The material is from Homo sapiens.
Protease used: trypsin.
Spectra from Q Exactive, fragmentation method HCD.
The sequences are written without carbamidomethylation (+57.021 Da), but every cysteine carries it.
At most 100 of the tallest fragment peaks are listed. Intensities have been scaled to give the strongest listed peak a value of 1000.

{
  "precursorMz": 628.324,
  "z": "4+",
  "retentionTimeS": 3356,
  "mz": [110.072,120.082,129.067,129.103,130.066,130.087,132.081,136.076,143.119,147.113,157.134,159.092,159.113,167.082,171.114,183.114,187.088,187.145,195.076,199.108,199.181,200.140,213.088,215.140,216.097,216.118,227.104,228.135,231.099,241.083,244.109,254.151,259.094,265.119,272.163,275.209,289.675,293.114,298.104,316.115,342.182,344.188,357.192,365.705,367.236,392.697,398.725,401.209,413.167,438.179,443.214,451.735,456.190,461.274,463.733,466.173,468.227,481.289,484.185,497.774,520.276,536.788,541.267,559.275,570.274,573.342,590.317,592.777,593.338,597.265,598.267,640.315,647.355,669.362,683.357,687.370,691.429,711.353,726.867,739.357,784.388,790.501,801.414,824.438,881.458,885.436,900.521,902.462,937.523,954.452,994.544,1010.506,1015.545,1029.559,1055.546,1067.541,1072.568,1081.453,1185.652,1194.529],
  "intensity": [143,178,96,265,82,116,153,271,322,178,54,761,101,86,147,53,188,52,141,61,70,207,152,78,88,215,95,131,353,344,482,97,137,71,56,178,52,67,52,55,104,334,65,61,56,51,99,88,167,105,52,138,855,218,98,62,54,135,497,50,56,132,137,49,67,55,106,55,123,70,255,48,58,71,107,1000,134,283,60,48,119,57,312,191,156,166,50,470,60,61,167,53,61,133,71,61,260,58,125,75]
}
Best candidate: EEGWLAEHM[+15.9949]LILGITNPEGEKK
How sure: 98%
Elemental formula: C111H176N28O36S | Bonds covered: 12 of 21 | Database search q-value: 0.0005 | Organism: Homo sapiens | Neutral mass: 2509.267 Da | Residues the ladder does not order: W4-I11, G19-E20
Annotation: 110.072 -> imm H, 129.103 -> y1-H2O, 130.087 -> y1-NH3, 143.119 -> internal-LG-CO, 147.113 -> y1, 159.092 -> imm W, 171.114 -> internal-LG, 187.145 -> internal-IT-CO, 199.108 -> internal-PE-CO, 215.140 -> internal-IT, 216.097 -> internal-TN, 227.104 -> internal-PE, 231.099 -> a2, 241.083 -> b2-H2O, 244.109 -> internal-GW, 254.151 -> internal-GIT-H2O, 259.094 -> b2, 272.163 -> internal-GIT, 275.209 -> y2, 298.104 -> b3-H2O, 316.115 -> b3, 344.188 -> y6²⁺, 357.192 -> internal-GWL, 392.697 -> y7-NH3²⁺, 401.209 -> y7²⁺, 413.167 -> internal-PEGE, 451.735 -> y8²⁺, 461.274 -> y4, 484.185 -> b4-H2O, 536.788 -> y10²⁺, 541.267 -> internal-PEGEK, 590.317 -> y5, 597.265 -> b5-H2O, 669.362 -> y6-H2O, 687.370 -> y6, 739.357 -> b13-H2O²⁺, 784.388 -> y7-NH3, 801.414 -> y7, 885.436 -> y8-NH3, 902.462 -> y8, 1015.545 -> y9, 1055.546 -> y10-NH3, 1072.568 -> y10, 1081.453 -> b9-H2O, 1185.652 -> y11, 1194.529 -> b10-H2O